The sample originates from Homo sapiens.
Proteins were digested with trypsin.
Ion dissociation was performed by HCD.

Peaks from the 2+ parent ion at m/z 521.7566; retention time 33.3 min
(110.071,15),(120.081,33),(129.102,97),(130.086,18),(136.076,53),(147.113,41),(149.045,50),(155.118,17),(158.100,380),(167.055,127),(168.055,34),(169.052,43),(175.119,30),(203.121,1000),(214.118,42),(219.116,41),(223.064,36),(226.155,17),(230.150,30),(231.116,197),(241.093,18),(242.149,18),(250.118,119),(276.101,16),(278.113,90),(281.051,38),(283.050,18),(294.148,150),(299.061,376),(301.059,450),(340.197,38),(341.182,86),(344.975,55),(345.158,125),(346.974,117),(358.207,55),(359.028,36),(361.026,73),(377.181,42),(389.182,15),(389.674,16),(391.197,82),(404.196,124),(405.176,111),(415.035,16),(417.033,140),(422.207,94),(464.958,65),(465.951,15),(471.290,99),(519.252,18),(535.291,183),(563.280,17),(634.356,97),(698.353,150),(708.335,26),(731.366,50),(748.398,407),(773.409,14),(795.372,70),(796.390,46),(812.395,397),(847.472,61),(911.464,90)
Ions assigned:
147.113 → y1
294.148 → y2
422.207 → y3
535.291 → y4
698.353 → y5
812.395 → y6
911.464 → y7
231.116 → b2
345.158 → b3
129.102 → y1-H2O
130.086 → y1-NH3
230.150 → y2-CH4SO
358.207 → y3-CH4SO
404.196 → y3-H2O
405.176 → y3-NH3
471.290 → y4-CH4SO
634.356 → y5-CH4SO
748.398 → y6-CH4SO
795.372 → y6-NH3
203.121 → a2
214.118 → int(VN)
242.149 → int(IQ)
250.118 → int(NY-CO)
276.101 → int(QM[+15.9949])
278.113 → int(NY)
377.181 → int(VNY)
389.182 → int(IQM[+15.9949])
391.197 → int(NYI)
519.252 → int(NYIQ)
136.076 → immonium Y
Sequences that fit:
1. MVNYIQM[+15.9949]K: 0.99
Modified residues: oxidation on M7
Molecular formula: C45H75N11O13S2
Theoretical neutral mass: 1041.4987 Da
Precursor mass error: -0.1 ppm
Cleavages seen: 7 of 7
Protein: Twinfilin-2 (TWF2, Q6IBS0)
Precursor neutral mass: 1041.499 Da